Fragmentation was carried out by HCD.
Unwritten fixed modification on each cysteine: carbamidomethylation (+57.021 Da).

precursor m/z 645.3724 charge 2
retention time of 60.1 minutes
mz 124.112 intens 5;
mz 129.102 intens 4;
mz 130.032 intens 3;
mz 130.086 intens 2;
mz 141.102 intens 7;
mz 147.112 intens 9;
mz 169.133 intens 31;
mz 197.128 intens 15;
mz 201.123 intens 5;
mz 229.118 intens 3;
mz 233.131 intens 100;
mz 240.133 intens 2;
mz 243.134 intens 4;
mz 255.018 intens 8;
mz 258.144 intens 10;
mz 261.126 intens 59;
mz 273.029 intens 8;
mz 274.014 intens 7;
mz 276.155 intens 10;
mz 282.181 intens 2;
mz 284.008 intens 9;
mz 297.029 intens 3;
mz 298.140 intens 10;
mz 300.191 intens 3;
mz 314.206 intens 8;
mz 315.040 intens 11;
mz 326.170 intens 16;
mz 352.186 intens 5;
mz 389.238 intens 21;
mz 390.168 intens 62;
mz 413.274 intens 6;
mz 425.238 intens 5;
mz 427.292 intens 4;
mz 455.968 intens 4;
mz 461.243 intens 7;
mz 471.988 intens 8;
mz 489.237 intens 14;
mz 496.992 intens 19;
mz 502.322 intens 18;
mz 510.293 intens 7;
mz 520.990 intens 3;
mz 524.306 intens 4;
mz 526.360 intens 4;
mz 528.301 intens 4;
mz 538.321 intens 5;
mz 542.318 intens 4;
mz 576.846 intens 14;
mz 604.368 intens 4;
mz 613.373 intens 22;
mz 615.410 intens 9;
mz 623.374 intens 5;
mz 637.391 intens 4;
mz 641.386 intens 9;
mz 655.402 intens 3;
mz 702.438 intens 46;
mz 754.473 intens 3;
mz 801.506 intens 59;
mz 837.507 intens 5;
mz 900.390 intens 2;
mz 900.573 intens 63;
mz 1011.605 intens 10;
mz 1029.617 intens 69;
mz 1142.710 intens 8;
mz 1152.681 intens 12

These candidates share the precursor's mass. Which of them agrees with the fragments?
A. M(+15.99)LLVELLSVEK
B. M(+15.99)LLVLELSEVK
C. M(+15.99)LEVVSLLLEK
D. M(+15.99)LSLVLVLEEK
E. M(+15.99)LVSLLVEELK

The peptide is M(+15.99)LEVVSLLLEK (C). Matched b and y ions stand at 5 for A, 4 for B, 13 for C, 6 for D and 5 for E.

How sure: confident, 99%
What each peak is: 233.131: a2 | 1029.617: y9 | 900.573: y8 | 390.168: b3 | 261.126: b2 | 801.506: y7 | 702.438: y6 | 613.373: p-CH4SO^2+ | 389.238: y3 | 502.322: y4 | 326.170: b3-CH4SO | 197.128: b2-CH4SO | 489.237: b4 | 258.144: y2-H2O | 276.155: y2 | 1011.605: y9-H2O | 615.410: y5 | 147.112: y1 | 1142.710: y10 | 314.206: SLL internal | 461.243: a4 | 413.274: VSLL internal | 425.238: b4-CH4SO | 837.507: b8-CH4SO | 201.123: SL internal | 524.306: b5-CH4SO | 243.134: LE internal | 427.292: SLLL internal | 129.102: y1-H2O | 300.191: VSL internal | 229.118: EV internal | 282.181: VSL-H2O internal | 130.086: y1-NH3